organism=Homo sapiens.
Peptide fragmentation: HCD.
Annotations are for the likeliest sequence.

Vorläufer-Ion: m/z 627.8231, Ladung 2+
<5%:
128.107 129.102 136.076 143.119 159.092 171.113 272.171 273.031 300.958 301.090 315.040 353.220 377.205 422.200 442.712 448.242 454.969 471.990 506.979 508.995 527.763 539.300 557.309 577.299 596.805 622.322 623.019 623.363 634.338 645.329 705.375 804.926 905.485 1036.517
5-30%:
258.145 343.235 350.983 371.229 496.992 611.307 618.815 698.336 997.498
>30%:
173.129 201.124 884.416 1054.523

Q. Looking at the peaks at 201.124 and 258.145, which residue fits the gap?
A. They sit 57.021 apart, and that matches glycine (G) (residue mass 57.021).

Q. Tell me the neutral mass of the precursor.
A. The neutral mass is 1253.632 Da, from (m/z − 1.00728) × 2.

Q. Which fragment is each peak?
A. y3 at 377.205, y4 at 448.242, y5 at 611.307, y6 at 698.336, y7 at 884.416, y7^2+ at 442.712, y8 at 997.498, y9 at 1054.523, y9^2+ at 527.763, y10^2+ at 577.299, b2 at 201.124, b3 at 258.145, b4 at 371.229, b5 at 557.309, y1-H2O at 129.102, y9-H2O at 1036.517, b4-H2O at 353.220, b5-H2O at 539.300, a2 at 173.129, a4 at 343.235, precursor-H2O^2+ at 618.815, int. GL-CO at 143.119, int. GL at 171.113, immonium Y at 136.076, immonium W at 159.092

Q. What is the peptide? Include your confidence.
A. {"TVGLWSYATEK": "high, 99%"}

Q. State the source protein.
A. Trafficking protein particle complex subunit 10 (TRAPPC10, P48553), residues 385 to 395.

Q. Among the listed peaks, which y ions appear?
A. y3, y4, y5, y6, y7, y8, y9 and y10.

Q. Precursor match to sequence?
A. We calculate m/z 627.8219, so the error is +1.9 ppm.